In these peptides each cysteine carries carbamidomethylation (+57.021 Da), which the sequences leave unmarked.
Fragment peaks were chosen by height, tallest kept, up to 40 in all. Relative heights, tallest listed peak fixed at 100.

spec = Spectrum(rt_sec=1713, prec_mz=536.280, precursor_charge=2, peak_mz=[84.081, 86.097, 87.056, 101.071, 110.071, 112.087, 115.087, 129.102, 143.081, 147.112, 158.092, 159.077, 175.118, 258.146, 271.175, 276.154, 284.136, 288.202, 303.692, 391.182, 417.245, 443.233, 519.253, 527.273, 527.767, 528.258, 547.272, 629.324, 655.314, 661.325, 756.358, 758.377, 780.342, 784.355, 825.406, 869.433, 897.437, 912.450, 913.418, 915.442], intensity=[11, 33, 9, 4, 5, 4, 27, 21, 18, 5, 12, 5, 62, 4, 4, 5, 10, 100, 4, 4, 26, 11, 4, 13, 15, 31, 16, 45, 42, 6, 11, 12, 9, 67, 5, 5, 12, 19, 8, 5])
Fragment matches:
ion	m/z
imm(L/I)	86.097
imm(R-NH3)	112.087
a2	115.087
b2	143.081
y1-NH3	158.092
internal AS	159.077
y1	175.118
y2-NH3	271.175
y2	288.202
y3	417.245
b5	443.233
p-H2O 2+	527.273
p-NH3 2+	527.767
y5	629.324
b7	655.314
a8	756.358
b8	784.355
b9	897.437
y8-NH3	912.450
Putative peptide: AASGRPDEIR 0.99
Modified residues: none; Molecular formula: C43H74N16O16; Calculated mass: 1070.5469 Da; From protein: Methyltransferase MycE N-terminal domain-containing protein (RAM_27570, A0A9R0UAQ8); Residues: 17-26; Protein's organism: Amycolatopsis mediterranei; Residues whose order the peaks leave open: S3-R5, P6-D7

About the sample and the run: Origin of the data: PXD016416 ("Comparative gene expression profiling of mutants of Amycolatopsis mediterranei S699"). Material from Amycolatopsis mediterranei S699 was analysed. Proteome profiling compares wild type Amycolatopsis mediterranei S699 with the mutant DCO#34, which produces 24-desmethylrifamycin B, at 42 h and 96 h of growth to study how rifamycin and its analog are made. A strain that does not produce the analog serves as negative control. Recorded for this sample: material: cells. Peptides were generated by digestion with trypsin. Spectra were acquired on Q Exactive.